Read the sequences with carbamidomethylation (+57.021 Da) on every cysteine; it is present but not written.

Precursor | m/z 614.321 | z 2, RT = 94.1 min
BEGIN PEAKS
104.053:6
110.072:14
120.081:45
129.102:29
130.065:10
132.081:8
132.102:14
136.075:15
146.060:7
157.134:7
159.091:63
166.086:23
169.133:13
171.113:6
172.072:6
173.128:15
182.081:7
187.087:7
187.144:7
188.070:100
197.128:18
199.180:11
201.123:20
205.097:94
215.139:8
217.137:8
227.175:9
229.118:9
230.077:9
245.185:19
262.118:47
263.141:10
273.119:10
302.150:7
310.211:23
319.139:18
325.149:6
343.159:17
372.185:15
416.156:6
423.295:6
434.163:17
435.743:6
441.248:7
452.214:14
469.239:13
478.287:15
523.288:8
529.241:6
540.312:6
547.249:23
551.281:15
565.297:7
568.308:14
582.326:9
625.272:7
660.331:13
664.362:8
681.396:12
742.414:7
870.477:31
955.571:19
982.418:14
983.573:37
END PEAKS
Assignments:
- Imm-W, 159.091
- a2, 173.128
- y1-H2O, 187.087
- b2, 201.123
- y1, 205.097
- internal DGG, 230.077
- y2, 262.118
- internal TGN, 273.119
- internal PVI, 310.211
- y3, 319.139
- internal IDGG, 343.159
- b4, 372.185
- y4-H2O, 416.156
- internal PVII, 423.295
- y4, 434.163
- b5-NH3, 452.214
- b5, 469.239
- y5-H2O, 529.241
- a6, 540.312
- y5, 547.249
- b6-NH3, 551.281
- b6, 568.308
- y6, 660.331
- b7-NH3, 664.362
- b7, 681.396
Call: VTGNPVIIDGGW
Conf.: 99%
Mods: none
Intensity explained: 45%
Neutral mass: 1226.627 Da
Residues the ladder does not order: V1-T2, G3-N4

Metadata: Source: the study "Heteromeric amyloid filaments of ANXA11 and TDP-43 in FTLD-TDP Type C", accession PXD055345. Source species: Homo sapiens. The sample: material: prefrontal cortex, sarkosyl-insoluble filament extract; clinical group: FTLD-TDP type C; extract: sarkosyl-insoluble, chymotrypsin digest; fraction: 4. Protein cleavage by chymotrypsin. Instrument: Q Exactive Plus (fragmentation by HCD).